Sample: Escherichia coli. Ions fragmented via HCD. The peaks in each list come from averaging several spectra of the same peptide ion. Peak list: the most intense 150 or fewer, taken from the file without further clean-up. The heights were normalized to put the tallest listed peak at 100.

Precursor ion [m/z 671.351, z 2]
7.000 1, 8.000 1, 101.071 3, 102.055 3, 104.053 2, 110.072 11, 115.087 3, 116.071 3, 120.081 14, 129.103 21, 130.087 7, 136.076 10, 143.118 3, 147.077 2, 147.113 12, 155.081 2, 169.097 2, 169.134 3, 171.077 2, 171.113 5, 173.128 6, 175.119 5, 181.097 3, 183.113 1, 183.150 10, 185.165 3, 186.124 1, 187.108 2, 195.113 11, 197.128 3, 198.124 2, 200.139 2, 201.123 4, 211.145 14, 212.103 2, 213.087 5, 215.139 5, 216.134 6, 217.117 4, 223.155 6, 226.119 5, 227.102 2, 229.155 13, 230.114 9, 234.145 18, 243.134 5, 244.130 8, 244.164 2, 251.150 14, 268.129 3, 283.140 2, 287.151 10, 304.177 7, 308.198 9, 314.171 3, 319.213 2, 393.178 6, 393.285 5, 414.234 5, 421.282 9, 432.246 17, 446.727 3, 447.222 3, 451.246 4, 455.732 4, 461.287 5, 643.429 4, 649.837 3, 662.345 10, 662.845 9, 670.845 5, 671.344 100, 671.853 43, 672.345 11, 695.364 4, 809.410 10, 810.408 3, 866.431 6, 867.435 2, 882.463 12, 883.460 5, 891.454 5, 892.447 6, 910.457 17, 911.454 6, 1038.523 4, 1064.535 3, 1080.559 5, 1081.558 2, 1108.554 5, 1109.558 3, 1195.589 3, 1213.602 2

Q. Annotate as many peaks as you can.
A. 120.081 [immonium F], 129.103 [y1-H2O+], 130.087 [y1-NH3+], 147.113 [y1+], 216.134 [y2-H2O+], 217.117 [y2-NH3+], 234.145 [y2+], 287.151 [b2-NH3+], 304.177 [b2+], 414.234 [y4-H2O+], 432.246 [y4+], 446.727 [b7-H2O++], 447.222 [b7-NH3++], 451.246 [b3+], 455.732 [b7++], 662.345 [parent-H2O++], 662.845 [parent-H2O++ 13C], 671.344 [parent++], 671.853 [parent++ 13C], 672.345 [parent++ 13C2], 695.364 [b5+], 809.410 [b6+], 810.408 [b6+ 13C], 882.463 [a7+], 883.460 [a7+ 13C], 891.454 [y8+], 892.447 [b7-H2O+], 910.457 [b7+], 911.454 [b7+ 13C], 1038.523 [y9+], 1080.559 [a9+], 1081.558 [a9+ 13C], 1108.554 [b9+], 1109.558 [b9+ 13C], 1195.589 [b10+]

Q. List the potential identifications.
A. FRFPFNTPTSK
Confidence: 0.99

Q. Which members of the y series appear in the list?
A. y1, y2, y4, y8 and y9.

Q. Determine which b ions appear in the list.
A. b2, b3, b5, b6, b7, b9 and b10.

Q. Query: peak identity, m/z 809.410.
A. m/z: 809.410 | Ion: b6+ | Description: the first 6 residues (FRFPFN), charge 1+